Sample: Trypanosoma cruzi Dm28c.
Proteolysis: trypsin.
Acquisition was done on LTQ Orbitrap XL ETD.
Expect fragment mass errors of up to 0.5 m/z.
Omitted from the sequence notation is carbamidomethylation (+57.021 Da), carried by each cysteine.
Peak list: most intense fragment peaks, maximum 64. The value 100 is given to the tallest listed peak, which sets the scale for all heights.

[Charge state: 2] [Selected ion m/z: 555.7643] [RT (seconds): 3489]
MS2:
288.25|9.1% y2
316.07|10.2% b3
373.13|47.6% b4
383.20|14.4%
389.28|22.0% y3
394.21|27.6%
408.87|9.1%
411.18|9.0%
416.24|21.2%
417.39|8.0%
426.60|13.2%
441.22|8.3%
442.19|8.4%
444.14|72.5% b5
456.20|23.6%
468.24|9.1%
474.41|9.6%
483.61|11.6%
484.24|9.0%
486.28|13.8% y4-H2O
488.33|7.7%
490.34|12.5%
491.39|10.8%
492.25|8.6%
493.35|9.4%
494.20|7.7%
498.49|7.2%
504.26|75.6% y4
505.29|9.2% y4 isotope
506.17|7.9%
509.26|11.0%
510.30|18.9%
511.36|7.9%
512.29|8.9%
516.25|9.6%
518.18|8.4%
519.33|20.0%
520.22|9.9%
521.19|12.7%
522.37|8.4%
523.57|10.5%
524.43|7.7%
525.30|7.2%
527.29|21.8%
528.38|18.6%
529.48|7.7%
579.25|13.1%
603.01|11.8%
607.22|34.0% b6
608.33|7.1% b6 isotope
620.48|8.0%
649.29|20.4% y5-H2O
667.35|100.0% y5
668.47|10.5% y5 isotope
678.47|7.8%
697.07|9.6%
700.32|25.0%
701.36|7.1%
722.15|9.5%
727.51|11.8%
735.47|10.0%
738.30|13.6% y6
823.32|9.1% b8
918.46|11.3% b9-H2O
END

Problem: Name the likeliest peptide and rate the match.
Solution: (-17.03)-QFGGAYDTLR (prob. 0.99)

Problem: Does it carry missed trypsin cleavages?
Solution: No missed cleavages.

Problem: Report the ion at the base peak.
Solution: Ion y5 is the peak at m/z 667.35: the last 5 residues (YDTLR), charge 1+.